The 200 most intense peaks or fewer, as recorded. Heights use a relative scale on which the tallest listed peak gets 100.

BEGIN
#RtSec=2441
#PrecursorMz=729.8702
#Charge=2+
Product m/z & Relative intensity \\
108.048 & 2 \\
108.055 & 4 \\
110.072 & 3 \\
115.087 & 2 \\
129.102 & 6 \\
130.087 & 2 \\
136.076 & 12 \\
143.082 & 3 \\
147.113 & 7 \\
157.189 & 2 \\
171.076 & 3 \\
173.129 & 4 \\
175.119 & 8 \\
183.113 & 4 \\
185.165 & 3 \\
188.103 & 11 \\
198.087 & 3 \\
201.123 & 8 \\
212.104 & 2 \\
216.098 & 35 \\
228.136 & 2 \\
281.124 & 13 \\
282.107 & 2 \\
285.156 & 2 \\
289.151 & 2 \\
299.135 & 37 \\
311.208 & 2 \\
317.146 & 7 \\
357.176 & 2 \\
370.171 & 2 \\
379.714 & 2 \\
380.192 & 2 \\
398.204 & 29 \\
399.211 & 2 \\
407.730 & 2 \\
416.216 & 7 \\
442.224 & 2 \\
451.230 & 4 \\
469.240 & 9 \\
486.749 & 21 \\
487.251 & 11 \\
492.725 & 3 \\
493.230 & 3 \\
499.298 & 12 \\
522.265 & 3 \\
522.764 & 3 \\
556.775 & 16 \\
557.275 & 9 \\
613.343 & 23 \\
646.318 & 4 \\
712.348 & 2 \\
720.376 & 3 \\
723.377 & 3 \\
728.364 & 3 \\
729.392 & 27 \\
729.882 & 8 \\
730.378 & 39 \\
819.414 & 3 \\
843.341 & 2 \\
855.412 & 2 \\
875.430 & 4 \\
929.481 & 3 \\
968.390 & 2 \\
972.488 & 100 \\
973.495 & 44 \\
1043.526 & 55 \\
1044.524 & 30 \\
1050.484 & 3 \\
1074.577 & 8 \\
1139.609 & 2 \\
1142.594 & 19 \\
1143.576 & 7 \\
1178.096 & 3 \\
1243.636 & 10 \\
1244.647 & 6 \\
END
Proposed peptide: NTTVAPFDNPQVR, probability 99%
Chemical formula: C63H99N19O21
Backbone bonds with an ion: 8 of 12
Source protein: Extracellular solute-binding protein, family 5 (Pden_1671, A1B2M4)
Location: 299-311
Observed mass: 1457.726 Da
Peptide ends: one end was not made by the enzyme
Stretches of unproven order: N1-T2, F7-D8, P10-V12
Ions assigned:
175.119 y1
499.298 y4
613.343 y5
875.430 y7
972.488 y8
486.749 y8^2
1043.526 y9
522.265 y9^2
1142.594 y10
1243.636 y11
216.098 b2
317.146 b3
416.216 b4
198.087 b2-H2O
299.135 b3-H2O
398.204 b4-H2O
469.240 b5-H2O
188.103 a2
289.151 a3
173.129 TV-CO internal
183.113 TV-H2O internal
201.123 TV internal
212.104 NP internal
228.136 QV internal
399.211 b4-H2O 13C
487.251 y8^2 13C
522.764 y9^2 13C
973.495 y8 13C
1044.524 y9 13C
1244.647 y11 13C

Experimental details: This one is from Paracoccus denitrificans SD1. Recorded for this sample: material: cells. The proteins were cleaved with trypsin. Instrument: Orbitrap Exploris 480; fragmentation: HCD.